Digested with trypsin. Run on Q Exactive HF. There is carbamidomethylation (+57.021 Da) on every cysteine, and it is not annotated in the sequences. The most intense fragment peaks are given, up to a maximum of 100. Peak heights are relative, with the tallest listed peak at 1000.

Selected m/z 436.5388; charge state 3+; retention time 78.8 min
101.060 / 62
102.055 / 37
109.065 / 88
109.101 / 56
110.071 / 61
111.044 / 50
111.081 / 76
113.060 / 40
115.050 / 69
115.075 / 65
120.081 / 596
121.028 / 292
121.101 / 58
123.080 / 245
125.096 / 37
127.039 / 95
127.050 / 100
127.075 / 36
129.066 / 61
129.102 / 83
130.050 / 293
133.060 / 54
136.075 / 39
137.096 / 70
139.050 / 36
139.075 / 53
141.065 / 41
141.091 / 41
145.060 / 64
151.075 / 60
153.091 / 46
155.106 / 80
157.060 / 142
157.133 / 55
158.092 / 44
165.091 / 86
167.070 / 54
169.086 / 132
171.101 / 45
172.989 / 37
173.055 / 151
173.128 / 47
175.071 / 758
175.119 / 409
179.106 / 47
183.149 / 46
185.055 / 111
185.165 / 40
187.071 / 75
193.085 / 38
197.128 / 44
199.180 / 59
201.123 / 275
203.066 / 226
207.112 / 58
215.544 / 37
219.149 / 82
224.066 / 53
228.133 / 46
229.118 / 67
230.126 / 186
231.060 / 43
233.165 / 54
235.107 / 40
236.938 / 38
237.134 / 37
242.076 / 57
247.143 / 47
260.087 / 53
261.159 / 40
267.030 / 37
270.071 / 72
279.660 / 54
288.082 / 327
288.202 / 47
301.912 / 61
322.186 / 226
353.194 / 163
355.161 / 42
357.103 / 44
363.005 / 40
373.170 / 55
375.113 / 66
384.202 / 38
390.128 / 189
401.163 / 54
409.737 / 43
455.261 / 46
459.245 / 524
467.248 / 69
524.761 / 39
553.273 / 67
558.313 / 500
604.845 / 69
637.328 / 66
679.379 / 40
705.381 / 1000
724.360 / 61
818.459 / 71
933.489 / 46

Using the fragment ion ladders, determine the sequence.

With m/z 436.5388 and charge 3+, the precursor has a neutral mass of 1306.595 Da.

The y ions, taken from the C-terminus, build up from water plus a proton (19.018):
y1 175.119: +156.101 = R
y2 322.186: +147.067 = F
y3 459.245: +137.059 = H
y4 558.313: +99.068 = V
y5 705.381: +147.068 = F
y6 818.459: +113.078 = L/I
y7 933.489: +115.030 = D
Beyond the last y ion, up to the whole peptide (MH+): 374.11 = an unread stretch

b ions, from the N-terminus, starting at a proton (1.007):
b2 203.066: +202.059 = a gap consistent with A + M, or D + S
b3 260.087: +57.021 = G
b4 375.113: +115.026 = D

From these steps alone: <202.059>GDDLFVHFR. Read L as L or I.

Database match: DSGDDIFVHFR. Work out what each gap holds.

202.059: DS, 202.059 by calculation
Total: 1306.594 Da calculated, 1306.595 Da from the precursor.

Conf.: very high, 99%
Ions assigned: 175.12: y1 | 322.19: y2 | 459.25: y3 | 230.13: y3++ | 558.31: y4 | 279.66: y4++ | 705.38: y5 | 353.19: y5++ | 818.46: y6 | 409.74: y6++ | 933.49: y7 | 467.25: y7++ | 524.76: y8++ | 553.27: y9++ | 203.07: b2 | 260.09: b3 | 375.11: b4 | 158.09: y1-NH3 | 185.06: b2-H2O | 242.08: b3-H2O | 357.10: b4-H2O | 175.07: a2 | 127.05: internal SG-H2O | 145.06: internal SG | 173.06: internal GD | 201.12: internal DI-CO | 219.15: internal FV-CO | 229.12: internal DI | 231.06: internal DD | 233.17: internal IF-CO | 237.13: internal VH | 247.14: internal FV | 261.16: internal IF | 288.08: internal GDD | 384.20: internal FVH | 401.16: internal GDDI | 110.07: Imm-H | 120.08: Imm-F